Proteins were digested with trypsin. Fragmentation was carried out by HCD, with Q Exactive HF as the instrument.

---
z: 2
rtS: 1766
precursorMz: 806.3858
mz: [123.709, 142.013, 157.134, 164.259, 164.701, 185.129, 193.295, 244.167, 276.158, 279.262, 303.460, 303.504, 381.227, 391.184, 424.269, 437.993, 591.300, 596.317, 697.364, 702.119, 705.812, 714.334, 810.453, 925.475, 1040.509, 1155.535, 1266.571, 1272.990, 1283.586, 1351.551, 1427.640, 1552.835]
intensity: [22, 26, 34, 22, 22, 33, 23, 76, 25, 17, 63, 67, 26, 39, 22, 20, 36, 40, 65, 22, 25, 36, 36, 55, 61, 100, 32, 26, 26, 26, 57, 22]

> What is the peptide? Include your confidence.
ALGSQDDDLTSQHPK
Confidence: 99%

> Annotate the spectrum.
m/z 157.134: a2
m/z 185.129: b2
m/z 244.167: y2
m/z 381.227: y3
m/z 596.317: y5
m/z 697.364: y6
m/z 705.812: y13-NH3++
m/z 714.334: y13++
m/z 810.453: y7
m/z 925.475: y8
m/z 1040.509: y9
m/z 1155.535: y10
m/z 1266.571: y11-NH3
m/z 1283.586: y11
m/z 1427.640: y13

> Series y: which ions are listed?
y2, y3, y5, y6, y7, y8, y9, y10, y11 and y13.